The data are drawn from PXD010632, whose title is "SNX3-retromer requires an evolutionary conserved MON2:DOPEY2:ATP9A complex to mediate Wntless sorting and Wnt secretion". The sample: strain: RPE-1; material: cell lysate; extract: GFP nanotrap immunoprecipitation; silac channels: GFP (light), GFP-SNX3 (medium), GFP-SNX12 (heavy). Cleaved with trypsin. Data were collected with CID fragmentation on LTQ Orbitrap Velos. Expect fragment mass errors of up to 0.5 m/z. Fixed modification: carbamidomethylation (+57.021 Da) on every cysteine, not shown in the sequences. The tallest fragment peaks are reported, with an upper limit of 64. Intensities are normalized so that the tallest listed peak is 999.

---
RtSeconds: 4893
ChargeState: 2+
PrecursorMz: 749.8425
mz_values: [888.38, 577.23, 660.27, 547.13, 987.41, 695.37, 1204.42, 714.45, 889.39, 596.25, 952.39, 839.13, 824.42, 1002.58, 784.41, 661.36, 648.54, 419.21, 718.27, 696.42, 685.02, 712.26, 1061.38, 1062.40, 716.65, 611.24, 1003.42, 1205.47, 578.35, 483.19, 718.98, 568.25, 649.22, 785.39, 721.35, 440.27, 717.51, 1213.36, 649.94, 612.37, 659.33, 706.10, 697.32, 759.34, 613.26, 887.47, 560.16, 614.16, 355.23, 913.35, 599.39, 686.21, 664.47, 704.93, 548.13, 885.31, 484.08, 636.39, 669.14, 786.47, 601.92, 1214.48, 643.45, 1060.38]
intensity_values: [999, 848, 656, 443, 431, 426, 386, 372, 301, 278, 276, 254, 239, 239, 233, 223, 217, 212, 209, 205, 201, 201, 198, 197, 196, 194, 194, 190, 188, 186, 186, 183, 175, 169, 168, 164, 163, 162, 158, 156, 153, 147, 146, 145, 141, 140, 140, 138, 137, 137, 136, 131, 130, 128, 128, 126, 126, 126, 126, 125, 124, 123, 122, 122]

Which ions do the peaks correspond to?
419.21,y3
547.13,y4
548.13,y4+i
611.24,b5
660.27,y5
661.36,y5+i
759.34,y6
888.38,y7
889.39,y7+i
952.39,b8
987.41,y8
1204.42,y10
1205.47,y10+i

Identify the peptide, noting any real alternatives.
1. YMGCVEVLQSM(+15.99)R(+10.01) | confident, 99%

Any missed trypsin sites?
It has none.

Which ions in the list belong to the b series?
b5 and b8.

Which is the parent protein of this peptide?
SHC-transforming protein 1 (SHC1, P29353), residues 166 to 177 (shared; other genes: 1).